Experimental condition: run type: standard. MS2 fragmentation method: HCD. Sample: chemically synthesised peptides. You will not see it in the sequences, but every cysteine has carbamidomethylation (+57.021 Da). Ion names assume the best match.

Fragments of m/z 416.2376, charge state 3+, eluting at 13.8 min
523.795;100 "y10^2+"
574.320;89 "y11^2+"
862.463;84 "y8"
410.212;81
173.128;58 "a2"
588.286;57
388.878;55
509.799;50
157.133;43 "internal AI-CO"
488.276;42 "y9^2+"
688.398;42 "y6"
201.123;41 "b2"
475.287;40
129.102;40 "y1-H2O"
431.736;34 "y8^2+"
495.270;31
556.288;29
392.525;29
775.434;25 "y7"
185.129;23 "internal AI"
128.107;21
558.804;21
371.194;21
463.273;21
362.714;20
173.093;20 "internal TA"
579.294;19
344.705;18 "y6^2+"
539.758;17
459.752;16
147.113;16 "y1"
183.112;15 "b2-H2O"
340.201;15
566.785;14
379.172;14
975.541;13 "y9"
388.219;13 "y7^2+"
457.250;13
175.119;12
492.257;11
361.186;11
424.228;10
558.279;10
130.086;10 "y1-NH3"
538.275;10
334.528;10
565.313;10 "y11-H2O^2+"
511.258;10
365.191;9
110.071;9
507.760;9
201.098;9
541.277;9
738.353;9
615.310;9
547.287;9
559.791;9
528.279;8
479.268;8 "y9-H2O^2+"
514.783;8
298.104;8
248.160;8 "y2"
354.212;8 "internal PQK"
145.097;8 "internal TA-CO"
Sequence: VTAISSPQKSTK
Est. probability: 99%
Alternative assignments: nothing close
Modified residues: none | Molecular formula: C53H95N15O19 | Error: -1.5 ppm | Cleavages seen: 8 of 11 | Measured neutral mass: 1245.691 Da